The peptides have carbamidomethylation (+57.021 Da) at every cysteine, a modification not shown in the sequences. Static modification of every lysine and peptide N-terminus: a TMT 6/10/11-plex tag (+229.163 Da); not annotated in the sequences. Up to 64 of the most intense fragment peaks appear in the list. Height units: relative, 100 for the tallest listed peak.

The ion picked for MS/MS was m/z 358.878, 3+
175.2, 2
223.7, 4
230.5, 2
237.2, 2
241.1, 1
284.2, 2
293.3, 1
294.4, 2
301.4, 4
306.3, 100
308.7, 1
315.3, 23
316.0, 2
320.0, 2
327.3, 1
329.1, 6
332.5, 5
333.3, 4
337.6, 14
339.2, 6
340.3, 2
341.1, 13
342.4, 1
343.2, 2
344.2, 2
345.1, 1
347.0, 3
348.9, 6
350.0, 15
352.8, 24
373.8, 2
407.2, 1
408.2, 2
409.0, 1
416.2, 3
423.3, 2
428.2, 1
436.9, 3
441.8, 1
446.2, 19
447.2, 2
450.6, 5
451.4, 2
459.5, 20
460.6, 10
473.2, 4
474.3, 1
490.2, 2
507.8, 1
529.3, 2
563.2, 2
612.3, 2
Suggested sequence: VSGRPSSR
Chance of being right: 98%
Cleavages seen: 4 of 7 | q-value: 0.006 | Neutral mass: 1073.612 Da
What each peak is: 306.3: b4-18^2+, 352.8: precursor-18^3+, 315.3: b4^2+, 446.2: y4, 329.1: b1, 223.7: y4^2+, 473.2: b3, 416.2: b2, 447.2: y4 13C, 612.3: b4-17, 474.3: b3 13C

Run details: The sample comes from Mus musculus. Protein cleavage by trypsin. Method used for fragmentation: CID. Fragment m/z values are accurate only to about 0.5.